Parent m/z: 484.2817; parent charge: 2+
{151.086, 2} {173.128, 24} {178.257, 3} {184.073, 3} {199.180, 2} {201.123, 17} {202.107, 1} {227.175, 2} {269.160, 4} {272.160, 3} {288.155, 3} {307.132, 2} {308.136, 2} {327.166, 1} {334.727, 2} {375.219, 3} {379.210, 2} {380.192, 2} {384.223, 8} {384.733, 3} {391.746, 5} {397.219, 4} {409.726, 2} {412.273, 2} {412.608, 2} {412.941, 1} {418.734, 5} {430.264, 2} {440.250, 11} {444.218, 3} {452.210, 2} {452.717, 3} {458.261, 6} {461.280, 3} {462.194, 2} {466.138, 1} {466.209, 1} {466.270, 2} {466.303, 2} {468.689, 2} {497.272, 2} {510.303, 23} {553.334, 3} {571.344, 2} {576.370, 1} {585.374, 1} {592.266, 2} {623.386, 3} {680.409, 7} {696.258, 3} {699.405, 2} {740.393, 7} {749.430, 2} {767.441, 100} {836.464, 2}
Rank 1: TVSGIIQHI
Match confidence: almost certain
Mods: none; Precursor error: -1.0 ppm; Cleavages seen: 7 of 8; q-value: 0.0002; Taxon: Homo sapiens
What each peak is: [(269.160, "y2"), (397.219, "y3"), (510.303, "y4"), (623.386, "y5"), (680.409, "y6"), (767.441, "y7"), (384.223, "y7++"), (201.123, "b2"), (288.155, "b3"), (458.261, "b5"), (571.344, "b6"), (699.405, "b7"), (836.464, "b8"), (418.734, "b8++"), (379.210, "y3-H2O"), (380.192, "y3-NH3"), (749.430, "y7-H2O"), (375.219, "y7-H2O++"), (327.166, "b4-H2O"), (440.250, "b5-H2O"), (553.334, "b6-H2O"), (409.726, "b8-H2O++"), (173.128, "a2"), (430.264, "a5"), (199.180, "II-CO internal"), (227.175, "II internal")]

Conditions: The sample originates from Homo sapiens. Conditions of this sample: material: brain tumor tissue; clinical group: medulloblastoma; extract: HLA class I immunoprecipitation (W6/32). Keep in mind that nobody digested this sample with a protease before measuring it. The instrument in this experiment was Orbitrap Fusion Lumos; ions were fragmented by CID.